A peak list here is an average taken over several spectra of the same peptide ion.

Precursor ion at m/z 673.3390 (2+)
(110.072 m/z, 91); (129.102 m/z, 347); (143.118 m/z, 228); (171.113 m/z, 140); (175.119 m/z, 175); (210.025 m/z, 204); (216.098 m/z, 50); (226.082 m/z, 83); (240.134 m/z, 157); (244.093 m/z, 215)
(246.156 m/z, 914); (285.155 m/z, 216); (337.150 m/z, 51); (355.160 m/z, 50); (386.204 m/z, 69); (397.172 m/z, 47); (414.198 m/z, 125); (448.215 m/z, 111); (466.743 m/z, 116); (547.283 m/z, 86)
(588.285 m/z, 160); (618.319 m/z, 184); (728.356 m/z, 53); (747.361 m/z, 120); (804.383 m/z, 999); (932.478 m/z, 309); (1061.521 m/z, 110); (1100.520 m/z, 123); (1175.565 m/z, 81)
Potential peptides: {"GLNEKGEAVSDAR": "near certain, 99%"}
Calculated monoisotopic mass: 1344.6634 Da
Intensity explained: 84%
Source protein: Altronate oxidoreductase (uxaB, P0A6L7)
Protein positions: 75-87
Peak identities: 175.12 y1 +R, 246.16 y2 +A, 448.22 y4 +SD, 547.28 y5 +V, 618.32 y6 +A, 747.36 y7 +E, 804.38 y8 +G, 932.48 y9 +K, 466.74 y9(2+), 1061.52 y10 +E, 1175.57 y11 +N, 588.29 y11(2+), 171.11 b2 +GL, 285.16 b3 +N, 414.20 b4 +E, 728.36 b7 +KGE, 1100.52 b11, 397.17 b4-NH3, 143.12 a2, 386.20 a4, 216.10 int(NE-CO), 226.08 int(NE-H2O), 244.09 int(NE)

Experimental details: Source species: Escherichia coli. Fragmentation by HCD.